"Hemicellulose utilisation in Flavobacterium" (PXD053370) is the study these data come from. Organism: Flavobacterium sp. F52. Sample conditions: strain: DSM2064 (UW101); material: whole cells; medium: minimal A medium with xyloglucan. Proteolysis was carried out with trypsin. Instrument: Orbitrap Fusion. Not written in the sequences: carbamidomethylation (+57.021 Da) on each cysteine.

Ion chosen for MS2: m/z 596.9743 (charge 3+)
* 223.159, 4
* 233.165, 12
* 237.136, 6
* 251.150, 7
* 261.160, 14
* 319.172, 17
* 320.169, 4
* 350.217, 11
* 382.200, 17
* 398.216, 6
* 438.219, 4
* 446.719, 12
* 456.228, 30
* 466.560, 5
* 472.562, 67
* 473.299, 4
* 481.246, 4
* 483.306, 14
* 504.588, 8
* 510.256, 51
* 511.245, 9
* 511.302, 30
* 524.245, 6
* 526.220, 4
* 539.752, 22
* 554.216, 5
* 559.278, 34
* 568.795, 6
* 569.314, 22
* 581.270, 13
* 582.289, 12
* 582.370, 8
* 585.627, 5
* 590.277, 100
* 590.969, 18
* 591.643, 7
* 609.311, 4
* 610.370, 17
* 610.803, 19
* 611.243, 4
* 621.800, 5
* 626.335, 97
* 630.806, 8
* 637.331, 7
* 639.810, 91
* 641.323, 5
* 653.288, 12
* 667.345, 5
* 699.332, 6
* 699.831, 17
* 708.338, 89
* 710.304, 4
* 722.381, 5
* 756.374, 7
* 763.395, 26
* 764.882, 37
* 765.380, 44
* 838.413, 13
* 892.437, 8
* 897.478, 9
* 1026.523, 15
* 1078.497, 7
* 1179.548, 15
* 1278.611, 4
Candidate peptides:
* LFLHVTGEEHGLHGSR (99%)
Modified residues: none; Chemical formula: C79H121N25O23; Precursor error: -3.2 ppm; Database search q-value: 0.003; Observed mass: 1787.901 Da; Order taken from the database: G14-R16
Assignments:
- y11²⁺, 590.277
- y6, 626.335
- y12²⁺, 639.810
- y13²⁺, 708.338
- y13³⁺, 472.562
- y14³⁺, 510.256
- y14²⁺ M+1, 765.380
- y14²⁺, 764.882
- y15³⁺, 559.278
- y4, 456.228
- b4, 511.302
- y7, 763.395
- y10²⁺, 539.752
- y5, 569.314
- b11²⁺, 610.803
- prec-H2O³⁺, 590.969
- y7²⁺, 382.200
- y13-NH3²⁺, 699.831
- b5, 610.370
- y3, 319.172
- y11, 1179.548
- b9, 1026.523
- a4, 483.306
- b2, 261.160
- y11-H2O²⁺, 581.270
- y15²⁺, 838.413
- b10²⁺, 582.289
- a2, 233.165
- y8²⁺, 446.719
- int. LHV, 350.217
- y9²⁺, 511.245
- b8, 897.478
- y12-H2O²⁺, 630.806
- y8, 892.437
- a5, 582.370
- int. LH, 251.150
- y10, 1078.497
- y14-NH3²⁺, 756.374
- int. FLH, 398.216
- y13-H2O²⁺, 699.332
- b12²⁺, 667.345
- y4-H2O, 438.219
- y12, 1278.611
- y6-NH3, 609.311